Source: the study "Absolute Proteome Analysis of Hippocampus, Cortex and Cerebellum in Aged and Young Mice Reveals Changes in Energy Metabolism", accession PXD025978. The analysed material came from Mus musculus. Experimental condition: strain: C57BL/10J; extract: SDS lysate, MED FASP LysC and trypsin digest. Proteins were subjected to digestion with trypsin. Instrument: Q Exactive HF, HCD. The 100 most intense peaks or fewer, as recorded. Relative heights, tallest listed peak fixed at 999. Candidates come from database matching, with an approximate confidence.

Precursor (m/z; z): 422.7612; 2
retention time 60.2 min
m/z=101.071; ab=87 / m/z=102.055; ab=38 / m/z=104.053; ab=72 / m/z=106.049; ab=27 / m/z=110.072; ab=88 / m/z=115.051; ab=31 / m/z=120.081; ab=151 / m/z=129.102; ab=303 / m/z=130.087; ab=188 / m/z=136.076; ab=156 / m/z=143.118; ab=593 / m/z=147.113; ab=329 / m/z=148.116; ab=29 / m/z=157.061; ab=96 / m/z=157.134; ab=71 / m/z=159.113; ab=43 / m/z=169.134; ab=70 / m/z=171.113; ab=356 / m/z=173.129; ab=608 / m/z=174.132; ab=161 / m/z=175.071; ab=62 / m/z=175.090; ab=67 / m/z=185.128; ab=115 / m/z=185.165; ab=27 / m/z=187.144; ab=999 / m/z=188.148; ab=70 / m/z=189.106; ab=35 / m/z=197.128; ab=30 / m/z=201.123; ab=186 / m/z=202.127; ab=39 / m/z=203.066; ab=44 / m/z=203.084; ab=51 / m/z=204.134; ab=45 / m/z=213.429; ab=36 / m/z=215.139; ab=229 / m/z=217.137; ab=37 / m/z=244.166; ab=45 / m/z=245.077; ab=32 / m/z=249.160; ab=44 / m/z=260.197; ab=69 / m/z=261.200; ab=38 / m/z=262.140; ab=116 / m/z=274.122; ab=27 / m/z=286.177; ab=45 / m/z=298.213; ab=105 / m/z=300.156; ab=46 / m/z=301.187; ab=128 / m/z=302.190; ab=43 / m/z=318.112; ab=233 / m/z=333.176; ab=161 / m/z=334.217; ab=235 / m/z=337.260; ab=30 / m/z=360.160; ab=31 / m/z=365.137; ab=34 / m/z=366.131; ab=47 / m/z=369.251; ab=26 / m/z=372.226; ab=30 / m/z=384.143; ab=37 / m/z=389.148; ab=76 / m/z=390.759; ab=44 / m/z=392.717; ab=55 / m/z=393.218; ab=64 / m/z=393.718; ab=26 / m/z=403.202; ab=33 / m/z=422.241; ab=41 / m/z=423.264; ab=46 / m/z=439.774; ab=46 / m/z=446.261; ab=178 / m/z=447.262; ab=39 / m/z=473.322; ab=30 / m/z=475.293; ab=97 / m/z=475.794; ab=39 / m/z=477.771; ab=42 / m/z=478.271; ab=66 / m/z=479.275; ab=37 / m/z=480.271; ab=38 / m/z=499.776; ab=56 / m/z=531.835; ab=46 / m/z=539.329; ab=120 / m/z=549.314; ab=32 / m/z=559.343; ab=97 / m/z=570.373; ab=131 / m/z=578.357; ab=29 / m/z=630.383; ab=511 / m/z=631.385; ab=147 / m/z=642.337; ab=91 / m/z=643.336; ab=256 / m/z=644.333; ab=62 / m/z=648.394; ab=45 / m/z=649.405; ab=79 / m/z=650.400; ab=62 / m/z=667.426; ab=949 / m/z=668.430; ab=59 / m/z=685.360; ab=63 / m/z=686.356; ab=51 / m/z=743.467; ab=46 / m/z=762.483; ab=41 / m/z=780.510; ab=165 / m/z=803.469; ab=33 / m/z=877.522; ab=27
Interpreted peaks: 147.113 y1 +K, 262.140 y2 +D, 333.176 y3 +A, 446.261 y4 +L, 559.343 y5 +I, 630.383 y6 +A, 743.467 y7 +L, 215.139 b2 +TL, 286.177 b3 +A, 129.102 y1-18, 130.087 y1-17, 197.128 b2-18, 187.144 a2, 298.213 LAI internal, 300.156 LAD internal, 369.251 AILA internal, 148.116 y1 13C, 188.148 a2 13C, 447.262 y4 13C, 631.385 y6 13C
Peptide: TLAILADK
ID confidence: 0.99
Elemental formula: C38H69N9O12
Monoisotopic mass: 843.5066 Da
Mass error: +1.5 ppm
Intensity explained: 33%
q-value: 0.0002
Protein: Inositol polyphosphate-4-phosphatase type I A (Inpp4a, Q9EPW0)
Protein positions: 448-455
Precursor neutral mass: 843.508 Da
Probable co-eluting peptide: VAVCDIPPRGLK (3+, m/z 423.25): 171.113 b2, 260.197 y2, 473.322 y4, 570.373 y5, 667.426 y6, 780.510 y7